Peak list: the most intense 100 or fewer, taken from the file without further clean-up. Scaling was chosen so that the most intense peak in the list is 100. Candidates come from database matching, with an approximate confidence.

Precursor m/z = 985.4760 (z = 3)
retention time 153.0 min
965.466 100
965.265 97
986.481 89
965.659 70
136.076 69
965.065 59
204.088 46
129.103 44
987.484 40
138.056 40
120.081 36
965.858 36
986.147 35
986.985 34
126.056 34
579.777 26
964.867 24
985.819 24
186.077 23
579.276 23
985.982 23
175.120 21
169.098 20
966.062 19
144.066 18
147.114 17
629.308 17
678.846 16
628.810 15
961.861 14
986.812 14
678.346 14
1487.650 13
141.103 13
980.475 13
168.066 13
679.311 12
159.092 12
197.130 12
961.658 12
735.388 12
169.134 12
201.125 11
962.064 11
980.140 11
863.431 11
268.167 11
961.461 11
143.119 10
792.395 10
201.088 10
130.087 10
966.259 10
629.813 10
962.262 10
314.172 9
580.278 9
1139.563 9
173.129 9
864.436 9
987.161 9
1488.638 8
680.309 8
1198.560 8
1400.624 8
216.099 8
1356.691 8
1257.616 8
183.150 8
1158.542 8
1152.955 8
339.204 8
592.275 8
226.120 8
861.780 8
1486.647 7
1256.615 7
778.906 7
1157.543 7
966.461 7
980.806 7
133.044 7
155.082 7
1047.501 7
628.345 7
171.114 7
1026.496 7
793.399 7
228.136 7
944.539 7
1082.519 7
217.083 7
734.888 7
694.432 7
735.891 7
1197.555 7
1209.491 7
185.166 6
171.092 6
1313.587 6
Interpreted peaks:
120.081  imm(F)
129.103  y1-H2O
130.087  y1-NH3
136.076  imm(Y)
147.114  y1
159.092  imm(W)
216.099  y3-NH3^2
314.172  int(DVV)
579.276  b10^2
579.777  b10^2 M+1
580.278  b10^2 M+2
592.275  y5
628.810  b11^2
629.308  b11^2 M+1
629.813  b11^2 M+2
678.346  b12^2
678.846  b12^2 M+1
679.311  y6
680.309  y6 M+1
734.888  b13^2
735.388  b13^2 M+1
735.891  b13^2 M+2
792.395  y7
793.399  y7 M+1
863.431  y8
864.436  y8 M+1
1026.496  y9
1157.543  b10
1158.542  b10 M+1
1197.555  y11
1198.560  y11 M+1
1256.615  b11
1257.616  b11 M+1
1486.647  y14
1487.650  y14 M+1
Leading candidate: LYGHSHFISDVVLSSDGNYALSGSWDK
Posterior probability: 90%
Mods: none; Elemental formula: C133H192N34O43; Calculated mass: 2953.3883 Da; Backbone bonds with an ion: 11 of 26; Precursor neutral mass: 2953.406 Da

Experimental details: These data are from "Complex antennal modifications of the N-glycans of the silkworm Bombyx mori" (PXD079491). The sample derives from Bombyx mori. Conditions of this sample: extract: HILIC glycopeptide enrichment, trypsin in-solution digest. Proteolysis was carried out with trypsin. Spectra from Q Exactive HF, fragmentation method HCD.